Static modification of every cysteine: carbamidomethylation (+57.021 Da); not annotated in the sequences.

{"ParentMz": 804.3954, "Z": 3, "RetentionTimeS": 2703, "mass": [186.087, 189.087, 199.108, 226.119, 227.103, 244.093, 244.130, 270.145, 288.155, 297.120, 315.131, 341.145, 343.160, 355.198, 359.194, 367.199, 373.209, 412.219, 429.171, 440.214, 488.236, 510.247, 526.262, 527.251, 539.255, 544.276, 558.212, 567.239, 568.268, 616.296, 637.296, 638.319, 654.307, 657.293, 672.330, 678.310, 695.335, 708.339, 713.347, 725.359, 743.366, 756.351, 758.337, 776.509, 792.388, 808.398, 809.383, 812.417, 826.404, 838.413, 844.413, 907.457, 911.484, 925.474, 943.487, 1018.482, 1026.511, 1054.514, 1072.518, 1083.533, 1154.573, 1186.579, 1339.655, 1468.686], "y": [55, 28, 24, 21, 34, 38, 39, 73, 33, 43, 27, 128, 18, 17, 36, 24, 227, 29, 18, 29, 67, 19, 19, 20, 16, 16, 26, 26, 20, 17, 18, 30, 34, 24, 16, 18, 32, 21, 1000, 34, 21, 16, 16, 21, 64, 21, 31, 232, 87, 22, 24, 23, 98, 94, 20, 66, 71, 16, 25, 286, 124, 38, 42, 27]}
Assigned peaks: 373.209 y3, 488.236 y4, 616.296 y5, 713.347 y6, 812.417 y7, 911.484 y8, 1026.511 y9, 1083.533 y10, 1154.573 y11, 1339.655 y13, 1468.686 y14, 189.087 b2, 288.155 b3, 359.194 b4, 544.276 b6, 672.330 b8, 743.366 b9, 844.413 b10, 943.487 b11, 1072.518 b12, 355.198 y3-H2O, 695.335 y6-H2O, 1018.482 y21-NH3++, 270.145 b3-H2O, 412.219 b5-H2O, 526.262 b6-H2O, 527.251 b6-NH3, 725.359 b9-H2O, 826.404 b10-H2O, 925.474 b11-H2O, 1054.514 b12-H2O, 186.087 internal-AN, 199.108 internal-PE-CO, 226.119 internal-PQ, 227.103 internal-PE, 244.093 internal-QD, 244.130 internal-AAT, 297.120 internal-EGQ-H2O, 315.131 internal-EGQ, 341.145 internal-PQD, 343.160 internal-AGDV, 440.214 internal-VPQD, 567.239 internal-PQDPE
Putative peptide: TSVAANGAATVEGQAGDVVPQDPEK (prob. 99%)
Modifications: none
Elemental formula: C100H163N29O40
Calculated monoisotopic mass: 2410.1612 Da
Error: +1.3 ppm
Intensity explained: 87%
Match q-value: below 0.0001
Organism: Sordaria macrospora
Observed mass: 2410.164 Da

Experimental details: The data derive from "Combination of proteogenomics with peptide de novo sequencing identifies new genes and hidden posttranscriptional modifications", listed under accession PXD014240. The sample comes from Sordaria macrospora. Experimental condition: strain: R19027 (wild type); genotype: wild type; genome: PRJNA391581; material: mycelium; time: 7 days; medium: BMM liquid medium; method: trypsin digestion, pH 8. Peptides were produced with trypsin as the protease.